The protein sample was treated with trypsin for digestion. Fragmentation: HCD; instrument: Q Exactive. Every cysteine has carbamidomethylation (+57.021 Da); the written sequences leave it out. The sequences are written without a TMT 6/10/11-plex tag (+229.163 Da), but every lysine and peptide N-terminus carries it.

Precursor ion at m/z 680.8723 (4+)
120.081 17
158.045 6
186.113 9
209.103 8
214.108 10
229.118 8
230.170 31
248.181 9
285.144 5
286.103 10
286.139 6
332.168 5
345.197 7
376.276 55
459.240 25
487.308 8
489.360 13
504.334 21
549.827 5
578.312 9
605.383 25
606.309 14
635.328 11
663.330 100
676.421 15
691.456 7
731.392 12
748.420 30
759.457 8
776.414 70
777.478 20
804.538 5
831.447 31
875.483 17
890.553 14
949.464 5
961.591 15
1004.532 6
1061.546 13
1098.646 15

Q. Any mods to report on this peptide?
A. Yes: oxidation on M10.

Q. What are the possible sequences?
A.
  DNFGIVEGLM[Oxidation]TTVHAITATQK	99%

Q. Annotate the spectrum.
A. y1 at 376.276, y2 at 504.334, y3 at 605.383, y4 at 676.421, y6 at 890.553, y7 at 961.591, y8 at 1098.646, y8²⁺ at 549.827, b1 at 345.197, b2 at 459.240, b3 at 606.309, b4 at 663.330, b5 at 776.414, b6 at 875.483, b7 at 1004.532, b8 at 1061.546, y2-NH3 at 487.308, y5-H2O at 759.457, a3 at 578.312, a5 at 748.420, HA internal at 209.103, VE internal at 229.118, VEG internal at 286.139, imm(F) at 120.081, intact tag at 230.170

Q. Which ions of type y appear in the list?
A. y1, y2, y3, y4, y6, y7 and y8.

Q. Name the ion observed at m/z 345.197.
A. The signal at m/z 345.197 is annotated b1: the first residue (D), charge 1+.

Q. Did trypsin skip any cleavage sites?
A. Missed sites: 0.

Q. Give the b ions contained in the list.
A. b1, b2, b3, b4, b5, b6, b7 and b8.